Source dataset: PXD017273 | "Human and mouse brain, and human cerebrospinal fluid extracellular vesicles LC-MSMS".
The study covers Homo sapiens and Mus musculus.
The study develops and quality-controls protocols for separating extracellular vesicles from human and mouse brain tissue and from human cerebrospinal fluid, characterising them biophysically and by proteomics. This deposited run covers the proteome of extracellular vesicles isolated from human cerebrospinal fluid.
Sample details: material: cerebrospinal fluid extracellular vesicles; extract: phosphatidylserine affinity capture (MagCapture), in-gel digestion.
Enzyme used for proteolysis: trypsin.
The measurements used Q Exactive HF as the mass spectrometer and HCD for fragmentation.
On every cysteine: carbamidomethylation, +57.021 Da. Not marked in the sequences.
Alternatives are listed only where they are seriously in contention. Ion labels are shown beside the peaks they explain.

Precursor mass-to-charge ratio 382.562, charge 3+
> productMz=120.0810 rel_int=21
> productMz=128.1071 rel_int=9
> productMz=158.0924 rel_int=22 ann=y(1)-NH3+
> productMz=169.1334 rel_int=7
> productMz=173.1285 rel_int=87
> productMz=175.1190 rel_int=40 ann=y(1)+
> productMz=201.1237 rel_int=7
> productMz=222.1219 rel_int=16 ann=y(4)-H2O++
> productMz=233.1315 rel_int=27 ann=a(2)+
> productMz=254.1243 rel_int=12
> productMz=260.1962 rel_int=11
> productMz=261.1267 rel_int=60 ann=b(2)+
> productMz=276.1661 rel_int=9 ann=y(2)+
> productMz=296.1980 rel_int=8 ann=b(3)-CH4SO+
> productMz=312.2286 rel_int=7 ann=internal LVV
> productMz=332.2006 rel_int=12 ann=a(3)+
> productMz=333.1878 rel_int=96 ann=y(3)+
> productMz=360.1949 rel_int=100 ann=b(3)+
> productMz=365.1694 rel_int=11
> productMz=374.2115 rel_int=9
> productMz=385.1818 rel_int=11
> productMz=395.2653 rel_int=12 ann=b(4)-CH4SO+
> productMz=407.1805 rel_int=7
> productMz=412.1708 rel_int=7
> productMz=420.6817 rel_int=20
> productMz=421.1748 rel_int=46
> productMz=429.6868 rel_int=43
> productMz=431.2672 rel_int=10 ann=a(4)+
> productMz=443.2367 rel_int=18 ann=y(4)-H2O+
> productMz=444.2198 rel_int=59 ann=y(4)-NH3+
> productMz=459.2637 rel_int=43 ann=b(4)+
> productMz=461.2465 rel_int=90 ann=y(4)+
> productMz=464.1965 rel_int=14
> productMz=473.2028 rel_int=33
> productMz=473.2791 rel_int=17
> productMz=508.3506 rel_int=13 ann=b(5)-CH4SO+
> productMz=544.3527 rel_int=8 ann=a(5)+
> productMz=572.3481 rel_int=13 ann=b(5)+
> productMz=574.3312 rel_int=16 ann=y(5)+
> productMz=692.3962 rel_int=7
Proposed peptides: {"M(+15.99)LVVLLQGTR": 0.99}
Explained intensity: 64%; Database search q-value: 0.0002; Precursor neutral mass: 1144.664 Da